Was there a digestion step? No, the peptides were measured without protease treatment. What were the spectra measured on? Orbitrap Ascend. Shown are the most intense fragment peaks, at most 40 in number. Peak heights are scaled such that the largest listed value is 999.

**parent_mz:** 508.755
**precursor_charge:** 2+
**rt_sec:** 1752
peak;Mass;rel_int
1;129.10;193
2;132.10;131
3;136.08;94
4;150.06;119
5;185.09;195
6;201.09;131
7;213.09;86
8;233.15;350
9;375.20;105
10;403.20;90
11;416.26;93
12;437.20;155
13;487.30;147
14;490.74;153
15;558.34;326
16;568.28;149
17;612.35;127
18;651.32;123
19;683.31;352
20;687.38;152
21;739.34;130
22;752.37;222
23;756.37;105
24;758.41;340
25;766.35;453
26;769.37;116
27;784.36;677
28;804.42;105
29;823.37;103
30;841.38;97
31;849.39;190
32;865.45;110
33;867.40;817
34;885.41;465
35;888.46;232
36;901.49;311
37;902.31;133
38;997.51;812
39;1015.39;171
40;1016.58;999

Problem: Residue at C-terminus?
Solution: Leucine or isoleucine, i.e. L/I.

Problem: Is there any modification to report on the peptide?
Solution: No modification to report.

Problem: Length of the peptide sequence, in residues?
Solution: Residue count: 9.

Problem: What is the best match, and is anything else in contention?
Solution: DPERGQTTL
Posterior probability: 0.99

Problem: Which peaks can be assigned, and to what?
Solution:
- 867.40: b8-H2O
- 784.36: b7
- 885.41: b8
- 766.35: b7-H2O
- 683.31: b6
- 233.15: y2
- 185.09: a2
- 568.28: int PERGQ
- 132.10: y1
- 756.37: a7
- 804.42: y7
- 213.09: b2
Probably mixed in: QEAEAAQRL (2+, m/z 508.26): y3 416.26, y4 487.30, y5 558.34, y6 687.38, y7 758.41